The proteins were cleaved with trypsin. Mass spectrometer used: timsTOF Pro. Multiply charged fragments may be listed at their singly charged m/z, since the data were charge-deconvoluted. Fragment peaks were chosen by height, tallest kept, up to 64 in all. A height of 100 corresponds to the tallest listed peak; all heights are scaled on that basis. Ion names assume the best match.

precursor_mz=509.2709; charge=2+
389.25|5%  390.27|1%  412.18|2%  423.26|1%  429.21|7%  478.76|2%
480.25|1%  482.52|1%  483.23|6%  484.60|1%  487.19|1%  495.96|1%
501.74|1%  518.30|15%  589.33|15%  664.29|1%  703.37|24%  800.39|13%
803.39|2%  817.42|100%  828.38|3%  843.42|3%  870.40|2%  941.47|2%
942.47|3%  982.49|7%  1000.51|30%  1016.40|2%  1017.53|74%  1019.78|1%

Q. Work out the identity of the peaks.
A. y2 (389.25), y3 (518.30), y4 (589.33), y5 (703.37), y6 (817.42), b4 (429.21), b7 (843.42), y6-NH3 (800.39), b4-NH3 (412.18), p (1017.53)

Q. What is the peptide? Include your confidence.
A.
#1 SINNAEK[+86.0368]R (90%)

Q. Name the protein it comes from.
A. Small ribosomal subunit protein uS8 (Rps15a, P62245), residues 13 to 20.